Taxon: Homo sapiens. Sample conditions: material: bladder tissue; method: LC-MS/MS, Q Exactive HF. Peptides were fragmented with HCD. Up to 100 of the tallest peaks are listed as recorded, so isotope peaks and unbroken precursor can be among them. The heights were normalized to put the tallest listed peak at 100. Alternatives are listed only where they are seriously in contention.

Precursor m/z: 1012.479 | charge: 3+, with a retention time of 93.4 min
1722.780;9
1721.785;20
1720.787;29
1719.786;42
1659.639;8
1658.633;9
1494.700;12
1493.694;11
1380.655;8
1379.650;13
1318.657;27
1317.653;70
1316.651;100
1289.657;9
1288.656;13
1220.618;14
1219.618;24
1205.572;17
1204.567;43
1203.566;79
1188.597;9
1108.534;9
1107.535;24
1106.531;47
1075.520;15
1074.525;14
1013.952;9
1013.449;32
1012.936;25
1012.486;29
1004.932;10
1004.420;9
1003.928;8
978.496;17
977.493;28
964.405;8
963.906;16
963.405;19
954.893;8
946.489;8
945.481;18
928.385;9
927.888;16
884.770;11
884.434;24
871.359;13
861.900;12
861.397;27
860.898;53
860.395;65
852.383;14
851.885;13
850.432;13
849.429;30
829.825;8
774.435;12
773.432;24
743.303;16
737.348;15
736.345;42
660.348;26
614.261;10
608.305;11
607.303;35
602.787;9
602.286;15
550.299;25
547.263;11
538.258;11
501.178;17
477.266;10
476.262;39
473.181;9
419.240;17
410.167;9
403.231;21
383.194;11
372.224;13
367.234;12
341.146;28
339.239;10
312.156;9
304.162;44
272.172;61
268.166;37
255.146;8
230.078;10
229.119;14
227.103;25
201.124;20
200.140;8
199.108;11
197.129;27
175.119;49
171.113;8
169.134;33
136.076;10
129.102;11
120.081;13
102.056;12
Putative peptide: AGPPSHIIGDEEIPENC(+57.02)LEQLEMGFPR
Assignment confidence: 99%
Close rivals: -
Modifications: carbamidomethylation on C17
Calculated monoisotopic mass: 3034.4165 Da
Intensity explained: 72%
From protein: Leucine-rich repeat-containing protein 41 (LRRC41, Q15345)
Residues: 572-598
Observed mass: 3034.415 Da
Residues the ladder does not order: A1-H6, G9-D10, P14-E15
Assigned peaks:
y1+: 175.119
y2+: 272.172
y3+: 419.240
y4+: 476.262
y5+: 607.303
y6+: 736.345
y7+: 849.429
y8+: 977.493
y9+: 1106.531
y10+: 1219.618
y11+: 1379.650
y12+: 1493.694
y14+: 1719.786
y14++: 860.395
b6+: 547.263
b7+: 660.348
b8+: 773.432
b10+: 945.481
b11+: 1074.525
b12+: 1203.566
b12++: 602.286
b13+: 1316.651
y2-NH3+: 255.146
y14-NH3++: 851.885
a13+: 1288.656
precursor+++: 1012.486
IG internal: 171.113
PE-CO internal: 199.108
PE internal: 227.103
PEN internal: 341.146
PENC(+57.02) internal: 501.178
PENC(+57.02)L internal: 614.261
PENC(+57.02)LE internal: 743.303
imm. E: 102.056
imm. F: 120.081
y4+ M+1: 477.266
b12++ M+1: 602.787
y5+ M+1: 608.305
y6+ M+1: 737.348
b8+ M+1: 774.435
y7+ M+1: 850.432
y14-NH3++ M+1: 852.383
y14++ M+1: 860.898
y14++ M+2: 861.397
y14++ M+3: 861.900
b10+ M+1: 946.489
y8+ M+1: 978.496
b11+ M+1: 1075.520
y9+ M+1: 1107.535
y9+ M+2: 1108.534
b12+ M+1: 1204.567
b12+ M+2: 1205.572
y10+ M+1: 1220.618
a13+ M+1: 1289.657
b13+ M+1: 1317.653
b13+ M+2: 1318.657
y11+ M+1: 1380.655
y12+ M+1: 1494.700
y14+ M+1: 1720.787
y14+ M+2: 1721.785
y14+ M+3: 1722.780